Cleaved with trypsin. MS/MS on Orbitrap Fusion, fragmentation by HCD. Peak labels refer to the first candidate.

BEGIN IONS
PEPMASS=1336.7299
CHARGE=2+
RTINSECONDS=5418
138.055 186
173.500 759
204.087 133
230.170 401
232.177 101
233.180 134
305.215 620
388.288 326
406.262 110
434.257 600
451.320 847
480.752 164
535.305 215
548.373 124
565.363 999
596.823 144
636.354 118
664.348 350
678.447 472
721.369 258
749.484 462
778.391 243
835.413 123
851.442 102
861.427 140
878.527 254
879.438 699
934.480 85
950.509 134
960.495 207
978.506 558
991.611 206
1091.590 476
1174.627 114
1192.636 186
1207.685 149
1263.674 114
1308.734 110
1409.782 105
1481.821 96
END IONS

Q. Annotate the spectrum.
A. 305.22: cleaved tag, 406.26: a1, 434.26: b1, 451.32: y1, 535.31: b2, 565.36: y2, 636.35: a3, 664.35: b3, 678.45: y3, 721.37: b4, 749.48: y4, 778.39: b5, 851.44: a6, 861.43: b6-H2O, 878.53: y5, 879.44: b6, 950.51: a7, 960.50: b7-H2O, 978.51: b7, 991.61: y6, 1091.59: b8, 1174.63: b9-H2O, 1192.64: b9, 1207.69: y8, 1263.67: b10, 1308.73: y9, 1409.78: y10

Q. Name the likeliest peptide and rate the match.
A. [TMTpro]-ETEGGTVLTATTSELEAINK[TMTpro] (prob. 0.99)

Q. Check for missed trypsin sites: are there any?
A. Missed cleavages: none.

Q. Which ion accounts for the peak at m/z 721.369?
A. The signal at m/z 721.369 is annotated b4: the first 4 residues (ETEG), charge 1+.